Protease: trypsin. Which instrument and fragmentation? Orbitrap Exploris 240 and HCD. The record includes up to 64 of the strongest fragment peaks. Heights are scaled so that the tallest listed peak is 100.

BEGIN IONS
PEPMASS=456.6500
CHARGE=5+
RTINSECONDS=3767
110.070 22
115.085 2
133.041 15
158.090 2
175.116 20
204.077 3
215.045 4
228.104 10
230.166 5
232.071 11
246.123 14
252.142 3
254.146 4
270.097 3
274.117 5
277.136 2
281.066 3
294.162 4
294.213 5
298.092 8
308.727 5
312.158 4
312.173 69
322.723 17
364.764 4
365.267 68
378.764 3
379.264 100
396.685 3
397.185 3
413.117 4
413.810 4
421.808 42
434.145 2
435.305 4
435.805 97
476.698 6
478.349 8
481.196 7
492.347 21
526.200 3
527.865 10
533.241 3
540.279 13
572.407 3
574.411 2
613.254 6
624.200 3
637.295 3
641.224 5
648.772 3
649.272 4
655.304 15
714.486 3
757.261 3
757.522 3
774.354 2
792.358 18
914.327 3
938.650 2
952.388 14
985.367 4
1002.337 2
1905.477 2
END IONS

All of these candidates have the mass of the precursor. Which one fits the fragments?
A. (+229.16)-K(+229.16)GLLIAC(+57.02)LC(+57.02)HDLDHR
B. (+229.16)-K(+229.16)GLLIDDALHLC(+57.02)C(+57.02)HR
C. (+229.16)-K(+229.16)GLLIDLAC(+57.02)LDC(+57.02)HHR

Pick A, (+229.16)-K(+229.16)GLLIAC(+57.02)LC(+57.02)HDLDHR.

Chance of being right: 0.99
Marked peaks: b3^2 = 379.264; b4^2 = 435.805; y2 = 312.173; imm. H = 110.070; b5^2 = 492.347; y1 = 175.116; y6 = 792.358; b2^2 = 322.723; y5 = 655.304; imm. C(cam) = 133.041; y7 = 952.388; C(+57.02)L-CO internal = 246.123; y4 = 540.279; AC(+57.02) internal = 232.071; b6^2 = 527.865; C(+57.02)H internal = 298.092; HDLD internal = 481.196; y9^2 = 613.254; y7^2 = 476.698; C(+57.02)L internal = 274.117; b1^2 = 294.213; cleaved tag = 230.166; C(+57.02)HD internal = 413.117; y10^2 M+1 = 649.272; y2-H2O = 294.162; y8^2 = 533.241; b3 = 757.522; y6^2 M+1 = 397.185; y5-H2O = 637.295; y6^2 = 396.685; y10^2 = 648.772; C(+57.02)H-CO internal = 270.097; AC(+57.02)-CO internal = 204.077; LC(+57.02)HD internal = 526.200; C(+57.02)LC(+57.02) internal = 434.145; y6-H2O = 774.354; y1-NH3 = 158.090